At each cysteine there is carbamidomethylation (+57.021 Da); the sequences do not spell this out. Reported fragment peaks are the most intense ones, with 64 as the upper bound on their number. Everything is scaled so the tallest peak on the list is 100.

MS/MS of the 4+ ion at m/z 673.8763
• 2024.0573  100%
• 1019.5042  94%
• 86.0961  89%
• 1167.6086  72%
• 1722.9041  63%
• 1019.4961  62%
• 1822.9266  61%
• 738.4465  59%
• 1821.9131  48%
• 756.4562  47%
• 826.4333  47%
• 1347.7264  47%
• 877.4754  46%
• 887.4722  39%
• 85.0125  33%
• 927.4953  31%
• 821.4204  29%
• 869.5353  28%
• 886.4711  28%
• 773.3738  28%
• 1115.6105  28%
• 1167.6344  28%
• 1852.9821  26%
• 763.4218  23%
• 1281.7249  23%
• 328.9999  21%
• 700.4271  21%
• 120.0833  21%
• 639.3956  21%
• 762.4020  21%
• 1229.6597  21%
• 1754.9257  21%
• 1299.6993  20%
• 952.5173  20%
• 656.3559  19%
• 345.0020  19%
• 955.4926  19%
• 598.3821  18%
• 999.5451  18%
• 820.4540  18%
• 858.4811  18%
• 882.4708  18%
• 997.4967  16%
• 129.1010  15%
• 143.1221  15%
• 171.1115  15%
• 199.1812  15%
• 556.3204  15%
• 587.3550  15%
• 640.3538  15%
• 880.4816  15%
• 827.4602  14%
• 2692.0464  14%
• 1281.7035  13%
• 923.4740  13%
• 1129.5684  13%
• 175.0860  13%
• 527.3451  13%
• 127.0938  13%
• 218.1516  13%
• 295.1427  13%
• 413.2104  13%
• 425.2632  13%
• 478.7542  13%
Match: KLTALAGTLTAEELLGLDNETILHR 99%
Modifications: none
Matched intensity: 29%
Backbone bonds with an ion: 12 of 24
From protein: 33 kDa chaperonin (hslO, C3K4J4)
Protein positions: 192-216
Organism: Pseudomonas fluorescens
Measured neutral mass: 2691.476 Da
Residues whose order the peaks leave open: K1-L5, G7-T8, G16-L17, N19-E20, T21-I22, L23-R25
Labelled peaks: 425.2632 y3; 639.3956 y5; 882.4708 y7; 997.4967 y8; 1167.6086 y10; 826.4333 y14^2+; 1722.9041 y15; 527.3451 b5; 598.3821 b6; 756.4562 b8; 869.5353 b9; 1299.6993 b13; 738.4465 b8-18; 1281.7035 b13-18; 86.0961 imm L/I

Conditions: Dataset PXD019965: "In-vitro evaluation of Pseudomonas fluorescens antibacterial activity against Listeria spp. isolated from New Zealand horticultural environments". The sample was taken from Pseudomonas fluorescens. Sample conditions: material: cells; medium: BHI broth; time: 24 h growth; extract: whole-cell lysate, tryptic digest. The enzyme used for digestion was trypsin. The instrument in this experiment was TripleTOF 6600.